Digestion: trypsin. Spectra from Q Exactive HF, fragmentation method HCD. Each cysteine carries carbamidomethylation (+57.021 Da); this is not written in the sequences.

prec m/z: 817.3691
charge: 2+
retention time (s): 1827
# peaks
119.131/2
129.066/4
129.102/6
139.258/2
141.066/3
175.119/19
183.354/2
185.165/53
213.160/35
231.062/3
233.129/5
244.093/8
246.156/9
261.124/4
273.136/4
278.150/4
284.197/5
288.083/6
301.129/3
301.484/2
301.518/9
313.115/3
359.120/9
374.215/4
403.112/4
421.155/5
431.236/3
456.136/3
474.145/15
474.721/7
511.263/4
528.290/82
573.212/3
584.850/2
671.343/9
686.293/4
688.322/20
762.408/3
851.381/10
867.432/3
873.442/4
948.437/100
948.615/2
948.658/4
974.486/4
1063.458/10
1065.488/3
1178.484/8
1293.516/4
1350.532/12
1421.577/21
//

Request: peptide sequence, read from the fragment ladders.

Neutral mass 1632.724 Da (precursor m/z 817.3691, 2+).

Here is the y series, read from the C-terminus and starting from water plus a proton (19.018):
y1 175.119: +156.101 = R
y2 246.156: +71.037 = A
y? 374.215: +128.059 = a gap consistent with Q, or A + G
y? 431.236: +57.021 = G
y? 528.290: +97.054 = P
y? 688.322: +160.032 = C(+57.02)
y? 851.381: +163.059 = Y
y? 948.437: +97.056 = P
y? 1063.458: +115.021 = D
y? 1178.484: +115.026 = D
y? 1293.516: +115.032 = D
y? 1350.532: +57.016 = G
y? 1421.577: +71.045 = A
MH+ - last y ion: 212.15 = a gap consistent with L/I + V

b ions: N-terminus first, starting mass one proton (1.007):
b2 213.160: +212.153 = a gap consistent with L/I + V
b3 284.197: +71.037 = A
b? 686.293: +402.096 = a gap of unknown composition

These steps get as far as <212.153>AGDDDPYCPG<128.059>AR, leaving the gaps open.

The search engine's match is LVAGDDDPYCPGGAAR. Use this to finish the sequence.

212.153 Da is LV, whose residues add up to 212.152.
128.059 Da is GA, whose residues add up to 128.059.
Whole peptide: calculated 1632.720 Da, measured 1632.724.

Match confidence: secure
Identified fragments: int AG (129.066) | y1+ (175.119) | a2+ (185.165) | b2+ (213.160) | int DD (231.062) | int PY-CO (233.129) | int AGD (244.093) | y2+ (246.156) | int PY (261.124) | b3+ (284.197) | int GDD (288.083) | int AGDD (359.120) | y4+ (374.215) | int GDDD (403.112) | int PYC (421.155) | y5+ (431.236) | y9++ (474.721) | y6-NH3+ (511.263) | y6+ (528.290) | b7+ (686.293) | y7+ (688.322) | y8+ (851.381) | y9+ (948.437) | y10+ (1063.458) | y11+ (1178.484) | y12+ (1293.516) | y13+ (1350.532) | y14+ (1421.577)